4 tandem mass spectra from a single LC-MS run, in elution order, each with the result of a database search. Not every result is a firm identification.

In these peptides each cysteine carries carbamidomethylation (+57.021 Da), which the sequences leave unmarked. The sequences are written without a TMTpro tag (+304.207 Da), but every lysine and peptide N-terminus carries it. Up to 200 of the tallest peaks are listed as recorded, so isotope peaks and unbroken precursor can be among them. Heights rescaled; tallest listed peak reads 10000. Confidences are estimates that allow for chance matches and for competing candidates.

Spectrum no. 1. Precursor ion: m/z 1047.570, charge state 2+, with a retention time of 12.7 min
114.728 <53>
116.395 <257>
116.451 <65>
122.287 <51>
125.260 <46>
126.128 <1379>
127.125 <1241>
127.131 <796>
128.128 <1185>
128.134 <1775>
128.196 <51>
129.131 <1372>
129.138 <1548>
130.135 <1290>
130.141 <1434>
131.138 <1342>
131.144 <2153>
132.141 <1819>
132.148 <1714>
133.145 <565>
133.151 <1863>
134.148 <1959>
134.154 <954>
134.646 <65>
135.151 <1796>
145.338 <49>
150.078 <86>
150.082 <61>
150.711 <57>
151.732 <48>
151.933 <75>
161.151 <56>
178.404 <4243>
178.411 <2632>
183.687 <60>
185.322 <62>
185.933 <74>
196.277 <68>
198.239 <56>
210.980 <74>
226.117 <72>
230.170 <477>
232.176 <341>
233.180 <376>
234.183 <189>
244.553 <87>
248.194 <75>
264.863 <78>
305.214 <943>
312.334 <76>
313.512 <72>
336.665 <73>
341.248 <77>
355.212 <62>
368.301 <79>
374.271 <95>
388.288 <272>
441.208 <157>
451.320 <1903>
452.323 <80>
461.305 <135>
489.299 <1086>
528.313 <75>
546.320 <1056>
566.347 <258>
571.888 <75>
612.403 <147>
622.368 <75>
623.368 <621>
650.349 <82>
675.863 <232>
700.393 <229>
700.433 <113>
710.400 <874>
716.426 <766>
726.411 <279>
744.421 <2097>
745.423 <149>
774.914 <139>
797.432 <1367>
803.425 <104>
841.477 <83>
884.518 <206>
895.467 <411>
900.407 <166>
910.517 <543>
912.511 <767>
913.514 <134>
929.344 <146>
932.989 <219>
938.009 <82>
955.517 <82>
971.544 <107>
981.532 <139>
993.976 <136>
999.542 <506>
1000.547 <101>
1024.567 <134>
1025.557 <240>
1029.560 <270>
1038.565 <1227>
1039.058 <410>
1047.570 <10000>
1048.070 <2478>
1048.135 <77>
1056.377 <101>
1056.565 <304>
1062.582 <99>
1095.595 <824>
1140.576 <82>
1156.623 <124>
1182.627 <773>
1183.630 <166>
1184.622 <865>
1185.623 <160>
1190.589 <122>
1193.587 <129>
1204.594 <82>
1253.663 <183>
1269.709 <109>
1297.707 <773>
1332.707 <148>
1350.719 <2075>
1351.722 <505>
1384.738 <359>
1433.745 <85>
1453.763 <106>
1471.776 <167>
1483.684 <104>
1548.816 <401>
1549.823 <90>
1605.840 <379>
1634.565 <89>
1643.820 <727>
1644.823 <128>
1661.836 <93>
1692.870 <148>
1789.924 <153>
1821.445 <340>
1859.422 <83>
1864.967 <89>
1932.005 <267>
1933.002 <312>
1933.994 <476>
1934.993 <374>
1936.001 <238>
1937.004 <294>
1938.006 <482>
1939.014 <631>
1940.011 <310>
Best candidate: PSGPTPASGQLSSGDK [secure, 99%]
Cleavages seen: 14 of 15
Precursor neutral mass: 2093.125 Da
Residues the ladder does not order: P4-T5
Annotation: 126.128 reporter | 127.125 reporter | 127.131 reporter | 128.128 reporter | 128.134 reporter | 129.131 reporter | 129.138 reporter | 130.135 reporter | 130.141 reporter | 131.138 reporter | 131.144 reporter | 132.141 reporter | 132.148 reporter | 133.145 reporter | 133.151 reporter | 134.148 reporter | 134.154 reporter | 135.151 reporter | 305.214 tag ion | 374.271 a1 | 441.208 internal-PASGQ | 451.320 y1 | 452.323 y1 M+1 | 461.305 a2 | 489.299 b2 | 528.313 b3-18 | 546.320 b3 | 566.347 y2 | 623.368 y3 | 675.863 y11^2+ | 710.400 y4 | 716.426 a5 | 726.411 b5-18 | 744.421 b5 | 745.423 b5 M+1 | 774.914 y13^2+ | 797.432 y5 | 803.425 y14^2+ | 841.477 b6 | 884.518 a7 | 910.517 y6 | 912.511 b7 | 913.514 b7 M+1 | 971.544 a8 | 981.532 b8-18 | 999.542 b8 | 1000.547 b8 M+1 | 1038.565 y7 | 1047.570 prec^2+ | 1048.070 prec^2+ M+1 | 1056.565 b9 | 1095.595 y8 | 1156.623 a10 | 1182.627 y9 | 1183.630 y9 M+1 | 1184.622 b10 | 1185.623 b10 M+1 | 1253.663 y10 | 1269.709 a11 | 1297.707 b11 | 1332.707 y11-18 | 1350.719 y11 | 1351.722 y11 M+1 | 1384.738 b12 | 1433.745 y12-18 | 1453.763 b13-18 | 1471.776 b13 | 1548.816 y13 | 1549.823 y13 M+1 | 1605.840 y14 | 1643.820 b15 | 1644.823 b15 M+1 | 1692.870 y15

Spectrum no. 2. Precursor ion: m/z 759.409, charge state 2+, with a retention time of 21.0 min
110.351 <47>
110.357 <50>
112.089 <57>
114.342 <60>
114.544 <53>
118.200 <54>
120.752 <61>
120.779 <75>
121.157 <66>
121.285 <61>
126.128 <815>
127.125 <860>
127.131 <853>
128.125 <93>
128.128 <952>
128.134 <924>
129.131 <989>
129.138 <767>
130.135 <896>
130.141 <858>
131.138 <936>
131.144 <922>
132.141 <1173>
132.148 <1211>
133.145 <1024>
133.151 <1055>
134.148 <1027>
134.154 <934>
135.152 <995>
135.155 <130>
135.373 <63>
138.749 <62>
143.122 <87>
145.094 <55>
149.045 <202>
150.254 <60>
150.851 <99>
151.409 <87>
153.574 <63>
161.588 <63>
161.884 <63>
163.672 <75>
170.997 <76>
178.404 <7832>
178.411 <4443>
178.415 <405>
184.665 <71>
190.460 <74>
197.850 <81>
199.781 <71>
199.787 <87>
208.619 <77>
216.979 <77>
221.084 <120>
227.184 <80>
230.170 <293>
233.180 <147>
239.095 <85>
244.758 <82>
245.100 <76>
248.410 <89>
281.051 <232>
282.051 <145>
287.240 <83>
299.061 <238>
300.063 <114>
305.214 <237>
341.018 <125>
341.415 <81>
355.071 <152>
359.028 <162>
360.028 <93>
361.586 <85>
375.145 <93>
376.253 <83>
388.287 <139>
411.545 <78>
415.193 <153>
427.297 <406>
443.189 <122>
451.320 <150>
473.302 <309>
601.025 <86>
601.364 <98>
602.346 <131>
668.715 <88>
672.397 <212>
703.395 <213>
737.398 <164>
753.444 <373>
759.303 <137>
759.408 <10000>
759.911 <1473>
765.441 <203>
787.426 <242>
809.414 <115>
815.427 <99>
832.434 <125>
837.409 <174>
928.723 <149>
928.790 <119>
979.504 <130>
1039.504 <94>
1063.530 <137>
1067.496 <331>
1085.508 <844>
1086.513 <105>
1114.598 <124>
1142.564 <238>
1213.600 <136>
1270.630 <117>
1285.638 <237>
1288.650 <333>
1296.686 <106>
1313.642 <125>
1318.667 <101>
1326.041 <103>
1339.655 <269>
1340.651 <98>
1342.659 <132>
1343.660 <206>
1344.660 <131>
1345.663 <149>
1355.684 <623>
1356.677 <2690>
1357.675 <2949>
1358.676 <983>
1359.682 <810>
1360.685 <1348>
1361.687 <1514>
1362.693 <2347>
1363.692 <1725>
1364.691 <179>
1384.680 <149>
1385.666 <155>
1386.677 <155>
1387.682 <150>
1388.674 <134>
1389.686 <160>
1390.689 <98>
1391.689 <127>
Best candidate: AYFETEK + a sodium ion in place of a proton (+21.982 Da) (site open) [uncertain, 40%]; else another sequence or form [uncertain, 60%]
Precursor neutral mass: 1516.803 Da
Annotation: 126.128 reporter | 127.125 reporter | 127.131 reporter | 128.125 reporter | 128.128 reporter | 128.134 reporter | 129.131 reporter | 129.138 reporter | 130.135 reporter | 130.141 reporter | 131.138 reporter | 131.144 reporter | 132.141 reporter | 132.148 reporter | 133.145 reporter | 133.151 reporter | 134.148 reporter | 134.154 reporter | 135.152 reporter | 135.155 reporter | 305.214 tag ion | 376.253 b1 | 451.320 y1 | 602.346 y2 | 703.395 y3 | 759.408 prec^2+ | 759.911 prec^2+ M+1 | 815.427 b4 | 832.434 y4 | 979.504 y5 | 1039.504 a6 | 1067.496 b6 | 1142.564 y6

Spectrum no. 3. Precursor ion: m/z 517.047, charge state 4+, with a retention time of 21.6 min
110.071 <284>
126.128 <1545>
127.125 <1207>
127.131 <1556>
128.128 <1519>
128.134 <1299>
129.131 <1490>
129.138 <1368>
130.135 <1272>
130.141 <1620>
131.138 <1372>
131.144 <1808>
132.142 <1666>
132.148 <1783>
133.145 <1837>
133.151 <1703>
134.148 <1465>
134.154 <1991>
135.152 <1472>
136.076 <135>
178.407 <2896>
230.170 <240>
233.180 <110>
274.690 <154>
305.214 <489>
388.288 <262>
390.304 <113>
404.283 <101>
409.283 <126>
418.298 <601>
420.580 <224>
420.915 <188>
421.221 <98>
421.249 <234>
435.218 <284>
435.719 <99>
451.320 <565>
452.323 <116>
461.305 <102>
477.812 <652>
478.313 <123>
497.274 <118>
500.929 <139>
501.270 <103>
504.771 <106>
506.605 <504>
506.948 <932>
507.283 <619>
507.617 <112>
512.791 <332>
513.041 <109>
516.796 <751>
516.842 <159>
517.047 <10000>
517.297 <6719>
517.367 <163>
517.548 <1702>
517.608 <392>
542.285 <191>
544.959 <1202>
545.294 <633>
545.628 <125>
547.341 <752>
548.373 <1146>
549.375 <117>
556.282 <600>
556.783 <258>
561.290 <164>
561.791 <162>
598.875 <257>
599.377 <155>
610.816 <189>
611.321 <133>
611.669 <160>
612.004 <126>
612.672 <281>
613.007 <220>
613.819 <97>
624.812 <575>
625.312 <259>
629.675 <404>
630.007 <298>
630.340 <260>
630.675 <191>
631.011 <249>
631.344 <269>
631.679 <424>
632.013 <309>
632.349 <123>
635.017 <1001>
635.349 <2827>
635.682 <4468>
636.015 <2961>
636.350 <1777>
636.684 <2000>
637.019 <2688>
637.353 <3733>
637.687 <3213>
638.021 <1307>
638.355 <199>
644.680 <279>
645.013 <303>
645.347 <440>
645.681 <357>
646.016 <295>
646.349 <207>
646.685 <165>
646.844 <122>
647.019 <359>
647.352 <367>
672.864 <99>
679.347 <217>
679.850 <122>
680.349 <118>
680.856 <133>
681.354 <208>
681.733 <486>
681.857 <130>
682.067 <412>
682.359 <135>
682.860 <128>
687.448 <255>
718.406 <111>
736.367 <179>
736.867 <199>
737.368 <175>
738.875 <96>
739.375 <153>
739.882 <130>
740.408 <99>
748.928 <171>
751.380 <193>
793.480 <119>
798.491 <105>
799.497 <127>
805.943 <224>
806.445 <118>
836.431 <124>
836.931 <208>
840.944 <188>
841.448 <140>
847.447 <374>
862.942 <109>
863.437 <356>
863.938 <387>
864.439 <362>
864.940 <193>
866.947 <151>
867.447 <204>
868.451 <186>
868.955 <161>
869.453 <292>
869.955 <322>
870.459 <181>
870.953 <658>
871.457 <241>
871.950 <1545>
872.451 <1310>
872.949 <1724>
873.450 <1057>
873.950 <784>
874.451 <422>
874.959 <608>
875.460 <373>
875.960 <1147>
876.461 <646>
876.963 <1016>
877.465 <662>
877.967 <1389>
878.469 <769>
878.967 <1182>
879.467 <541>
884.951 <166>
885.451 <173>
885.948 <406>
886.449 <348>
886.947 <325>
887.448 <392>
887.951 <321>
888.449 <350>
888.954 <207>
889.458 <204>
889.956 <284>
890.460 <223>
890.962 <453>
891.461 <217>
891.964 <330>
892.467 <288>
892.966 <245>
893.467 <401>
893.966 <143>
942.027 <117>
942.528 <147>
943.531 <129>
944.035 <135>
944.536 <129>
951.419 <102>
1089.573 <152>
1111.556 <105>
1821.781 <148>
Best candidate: not identified
Precursor neutral mass: 2064.159 Da

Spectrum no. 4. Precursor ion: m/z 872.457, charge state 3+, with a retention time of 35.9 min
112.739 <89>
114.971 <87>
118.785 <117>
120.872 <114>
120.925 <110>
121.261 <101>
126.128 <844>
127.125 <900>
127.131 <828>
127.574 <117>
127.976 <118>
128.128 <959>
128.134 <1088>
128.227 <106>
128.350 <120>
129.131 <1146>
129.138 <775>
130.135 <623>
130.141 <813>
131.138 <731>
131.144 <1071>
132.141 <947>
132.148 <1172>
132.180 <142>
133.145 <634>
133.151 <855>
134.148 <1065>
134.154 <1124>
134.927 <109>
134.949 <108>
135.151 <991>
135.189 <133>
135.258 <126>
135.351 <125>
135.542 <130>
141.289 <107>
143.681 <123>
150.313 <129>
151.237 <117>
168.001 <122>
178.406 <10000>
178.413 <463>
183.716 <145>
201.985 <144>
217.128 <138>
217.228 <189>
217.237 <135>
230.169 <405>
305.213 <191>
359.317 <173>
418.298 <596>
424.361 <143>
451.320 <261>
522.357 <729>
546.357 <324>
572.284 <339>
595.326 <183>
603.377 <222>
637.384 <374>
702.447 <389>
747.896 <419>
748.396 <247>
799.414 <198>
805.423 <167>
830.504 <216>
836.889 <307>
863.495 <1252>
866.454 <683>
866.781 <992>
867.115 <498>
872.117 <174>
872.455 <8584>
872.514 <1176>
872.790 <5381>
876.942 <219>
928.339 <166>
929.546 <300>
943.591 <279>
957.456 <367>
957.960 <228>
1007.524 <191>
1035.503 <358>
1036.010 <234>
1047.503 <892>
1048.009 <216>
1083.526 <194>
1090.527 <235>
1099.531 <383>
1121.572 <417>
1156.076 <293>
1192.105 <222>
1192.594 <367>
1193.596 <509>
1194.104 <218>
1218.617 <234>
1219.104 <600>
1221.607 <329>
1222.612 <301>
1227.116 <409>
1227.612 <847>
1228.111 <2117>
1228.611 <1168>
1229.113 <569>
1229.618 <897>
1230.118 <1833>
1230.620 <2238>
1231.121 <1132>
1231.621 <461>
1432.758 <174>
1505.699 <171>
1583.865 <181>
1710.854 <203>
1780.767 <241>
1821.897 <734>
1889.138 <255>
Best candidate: LQGVGALGQAASDNSGPEDAK and a sodium ion in place of a proton (+21.982 Da), position not fixed by the fragments [probable, 90%]
Precursor neutral mass: 2614.349 Da
Annotation: 126.128 reporter | 127.125 reporter | 127.131 reporter | 128.128 reporter | 128.134 reporter | 129.131 reporter | 129.138 reporter | 130.135 reporter | 130.141 reporter | 131.138 reporter | 131.144 reporter | 132.141 reporter | 132.148 reporter | 133.145 reporter | 133.151 reporter | 134.148 reporter | 134.154 reporter | 135.151 reporter | 305.213 tag ion | 418.298 b1 | 451.320 y1 | 522.357 y2 | 546.357 b2 | 603.377 b3 | 637.384 y3 | 702.447 b4 | 830.504 b6 | 836.889 y14^2+ | 866.454 prec-18^3+ | 866.781 prec-18^3+ M+1 | 867.115 prec-18^3+ M+2 | 872.455 prec^3+ | 872.790 prec^3+ M+1 | 943.591 b7 | 957.456 y17^2+ | 957.960 y17^2+ M+1 | 1007.524 y7 | 1035.503 y19^2+ | 1036.010 y19^2+ M+1 | 1090.527 y20-18^2+ | 1099.531 y20^2+ | 1121.572 y8

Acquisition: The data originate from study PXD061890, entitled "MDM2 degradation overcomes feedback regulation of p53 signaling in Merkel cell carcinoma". Organism of origin: Homo sapiens. The digesting enzyme was trypsin. Mass spectrometer: Orbitrap Fusion Lumos. Fragmentation method: HCD.